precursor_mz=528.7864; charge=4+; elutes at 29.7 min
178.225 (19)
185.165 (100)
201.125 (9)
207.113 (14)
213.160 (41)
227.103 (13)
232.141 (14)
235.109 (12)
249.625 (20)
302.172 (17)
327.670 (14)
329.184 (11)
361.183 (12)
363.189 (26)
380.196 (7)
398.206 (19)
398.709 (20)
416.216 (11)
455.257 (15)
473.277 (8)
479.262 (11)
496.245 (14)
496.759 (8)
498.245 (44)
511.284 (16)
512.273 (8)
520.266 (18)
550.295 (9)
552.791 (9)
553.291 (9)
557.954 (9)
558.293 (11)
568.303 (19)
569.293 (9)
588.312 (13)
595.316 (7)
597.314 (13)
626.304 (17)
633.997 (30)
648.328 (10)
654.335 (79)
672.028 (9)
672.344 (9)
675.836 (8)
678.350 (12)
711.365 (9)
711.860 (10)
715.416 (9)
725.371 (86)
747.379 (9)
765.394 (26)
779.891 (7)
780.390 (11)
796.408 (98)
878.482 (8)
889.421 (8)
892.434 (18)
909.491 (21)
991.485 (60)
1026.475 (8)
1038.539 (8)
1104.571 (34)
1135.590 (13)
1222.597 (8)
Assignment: VLVELHAQSPEIAAGVHEGR
Chance of being right: 99%
Modified residues: none
Chemical formula: C92H150N28O29
Precursor error: +2.0 ppm
Cleavages seen: 15 of 19
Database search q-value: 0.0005
Neutral mass: 2111.116 Da
Residues whose order the peaks leave open: V1-L2, V3-E4, Q8-S9, G19-R20
Fragment assignments: 185.17 a2; 796.41 y8; 725.37 y7; 654.34 y6; 498.25 y4; 213.16 b2; 634.00 y18+++; 363.19 y7++; 909.49 y9; 398.71 y8++; 249.63 y4++; 568.30 y11++; 520.27 y15+++; 892.43 y17-NH3++; 455.26 y9++; 327.67 y6++; 232.14 y2; 597.31 y5; 227.10 int. PE; 1135.59 y11; 361.18 y3; 479.26 int. VELH; 558.29 y16+++ 13C; 780.39 y15++ 13C; 711.86 y14++ 13C; 711.37 y14++; 557.95 y16+++; 675.84 y13++; 1038.54 y10; 779.89 y15++; 380.20 int. ELH

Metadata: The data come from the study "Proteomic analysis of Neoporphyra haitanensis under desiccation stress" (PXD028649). Sample species: Pyropia haitanensis. Sample conditions: material: thalli; treatment: desiccation to 5% relative water content. The digest was prepared with trypsin. Spectra were acquired by HCD fragmentation; the instrument was Orbitrap Fusion Lumos.